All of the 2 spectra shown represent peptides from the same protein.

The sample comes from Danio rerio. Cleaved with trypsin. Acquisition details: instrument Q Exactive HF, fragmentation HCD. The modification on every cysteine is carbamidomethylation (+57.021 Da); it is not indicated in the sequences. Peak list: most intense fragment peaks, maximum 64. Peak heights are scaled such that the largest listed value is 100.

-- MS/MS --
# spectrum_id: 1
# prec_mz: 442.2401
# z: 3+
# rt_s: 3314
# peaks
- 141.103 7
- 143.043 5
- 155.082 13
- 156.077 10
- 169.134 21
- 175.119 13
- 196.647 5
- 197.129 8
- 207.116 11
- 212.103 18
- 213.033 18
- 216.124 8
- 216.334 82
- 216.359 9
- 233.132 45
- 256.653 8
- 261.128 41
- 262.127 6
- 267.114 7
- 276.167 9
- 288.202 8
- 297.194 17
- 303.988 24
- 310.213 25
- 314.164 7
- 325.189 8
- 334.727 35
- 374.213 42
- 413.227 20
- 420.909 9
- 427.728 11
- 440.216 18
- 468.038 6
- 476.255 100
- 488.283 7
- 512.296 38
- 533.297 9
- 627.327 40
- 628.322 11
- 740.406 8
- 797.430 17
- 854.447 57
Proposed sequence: M[+15.9949]LIPGGIDVHTR (99%)
Ion assignments: 175.119 is y1 +R, 276.167 is y2 +T, 413.227 is y3 +H, 207.116 is y3(2+), 512.296 is y4 +V, 256.653 is y4(2+), 627.327 is y5 +D, 314.164 is y5(2+), 740.406 is y6 +I, 797.430 is y7 +G, 854.447 is y8 +G, 427.728 is y8(2+), 476.255 is y9(2+) +P, 261.128 is b2 +M[+15.9949]L, 374.213 is b3 +I, 197.129 is b2-CH4SO, 310.213 is b3-CH4SO, 233.132 is a2, 420.909 is precursor-CH4SO(3+), 155.082 is PG internal, 212.103 is PGG internal, 325.189 is IPGG internal, 440.216 is PGGID internal

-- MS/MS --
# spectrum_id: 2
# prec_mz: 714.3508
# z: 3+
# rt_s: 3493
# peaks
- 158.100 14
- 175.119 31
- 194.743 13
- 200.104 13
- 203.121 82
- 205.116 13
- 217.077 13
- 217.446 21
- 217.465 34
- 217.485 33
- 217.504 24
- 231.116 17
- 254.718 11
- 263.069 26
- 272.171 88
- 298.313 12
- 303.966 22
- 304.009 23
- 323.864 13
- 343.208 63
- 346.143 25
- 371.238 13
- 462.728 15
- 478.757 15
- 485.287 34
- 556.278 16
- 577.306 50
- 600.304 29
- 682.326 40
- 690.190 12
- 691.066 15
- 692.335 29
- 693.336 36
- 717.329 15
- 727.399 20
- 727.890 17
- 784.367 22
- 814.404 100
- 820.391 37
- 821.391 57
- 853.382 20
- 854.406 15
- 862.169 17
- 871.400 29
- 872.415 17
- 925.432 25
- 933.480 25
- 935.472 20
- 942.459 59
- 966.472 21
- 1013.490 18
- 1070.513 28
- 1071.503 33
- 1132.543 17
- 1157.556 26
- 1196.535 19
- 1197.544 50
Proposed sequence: NLHQSGFSLSGAQVDDNVPR (99%)
Ion assignments: 175.119 is y1 +R, 272.171 is y2 +P, 371.238 is y3 +V, 485.287 is y4 +N, 600.304 is y5 +D, 814.404 is y7 +VD, 942.459 is y8 +Q, 1013.490 is y9 +A, 1070.513 is y10 +G, 1157.556 is y11 +S, 784.367 is b7, 871.400 is b8 +S, 1071.503 is b10 +LS, 925.432 is y8-NH3, 462.728 is y8-H2O(2+), 853.382 is b8-H2O, 966.472 is b9-H2O
Likely also present: MVDM[+15.9949]LQDSFPAR, 2+, precursor 713.33. Ions: 231.116 is b2, 343.208 is y3, 346.143 is b3, 577.306 is y5, 692.335 is y6, 820.391 is y7

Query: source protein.
Dihydropyrimidinase-related protein 2 (dpysl2a, A0A8M1RM42).

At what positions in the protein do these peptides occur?
MLIPGGIDVHTR (65-76), NLHQSGFSLSGAQVDDNVPR (534-553).

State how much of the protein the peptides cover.
Coverage: 32 of 573 residues, 6%.